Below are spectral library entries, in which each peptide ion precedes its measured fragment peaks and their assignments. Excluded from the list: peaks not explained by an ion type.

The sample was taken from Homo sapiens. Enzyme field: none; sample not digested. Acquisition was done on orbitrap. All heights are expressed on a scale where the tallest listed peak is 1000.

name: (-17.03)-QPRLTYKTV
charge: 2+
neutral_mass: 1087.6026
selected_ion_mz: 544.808
mzs: [136.076, 201.124, 209.093, 219.135, 348.167, 365.196, 450.284, 478.277, 551.331, 561.315, 579.327, 714.396, 742.391, 870.486, 953.519, 971.536]
intensities: [554, 159, 42, 290, 111, 54, 65, 51, 107, 57, 320, 872, 587, 1000, 179, 530]
ann: ["immonium Y", "y2-H2O+", "b2+", "y2+", "b3-NH3+", "b3+", "a4+", "b4+", "a5+", "b5-H2O+", "b5+", "a6+", "b6+", "b7+", "b8-H2O+", "b8+"]
Certainty: secure, 99%

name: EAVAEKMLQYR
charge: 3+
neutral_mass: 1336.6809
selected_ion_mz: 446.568
mzs: [136.076, 173.092, 175.119, 183.077, 201.088, 282.146, 321.155, 338.183, 449.215, 466.242, 579.326, 693.339, 710.367, 838.463, 949.488, 967.508, 1038.542]
intensities: [289, 283, 261, 132, 131, 59, 46, 176, 65, 246, 556, 61, 1000, 610, 132, 166, 274]
ann: ["immonium Y", "a2+", "y1+", "b2-H2O+", "b2+", "b3-H2O+", "y2-NH3+", "y2+", "y3-NH3+", "y3+", "y4+", "y5-NH3+", "y5+", "y6+", "y7-H2O+", "y7+", "y8+"]
Certainty: secure, 99%